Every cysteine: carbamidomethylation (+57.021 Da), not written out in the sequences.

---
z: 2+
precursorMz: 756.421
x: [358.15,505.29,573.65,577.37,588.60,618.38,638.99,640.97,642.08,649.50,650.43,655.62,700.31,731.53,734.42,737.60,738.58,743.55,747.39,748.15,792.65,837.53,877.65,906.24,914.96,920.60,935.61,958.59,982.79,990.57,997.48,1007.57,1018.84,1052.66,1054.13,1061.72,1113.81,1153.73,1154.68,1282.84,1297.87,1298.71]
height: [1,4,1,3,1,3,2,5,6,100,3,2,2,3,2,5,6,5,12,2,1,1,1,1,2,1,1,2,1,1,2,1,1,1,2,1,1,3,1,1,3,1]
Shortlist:
1. LTPNQNIILCGIR - very high
PTMs: only the fixed ones | Molecular formula: C65H114N20O19S | Backbone bonds with an ion: 4 of 12 | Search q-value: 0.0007 | Order not shown by the fragments: L1-T2, P3-I7, C10-R13
Fragment matches: [(505.29, "y4"), (618.38, "y5"), (649.50, "y11^2+"), (731.53, "y6"), (747.39, "precursor-H2O^2+"), (1297.87, "y11"), (1298.71, "y11 isotope")]

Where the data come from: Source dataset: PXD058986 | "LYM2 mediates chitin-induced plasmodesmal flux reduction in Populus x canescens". Material from Populus tremula x Populus alba was analysed. Experimental condition: strain: INRA 717-1B4; material: leaf; extract: chitin bead affinity pull-down, SDS-PAGE gel slice in-gel tryptic digest. Digested with trypsin. Mass spectrometer used: LTQ Orbitrap Velos. Expect fragment mass errors of up to 0.5 m/z.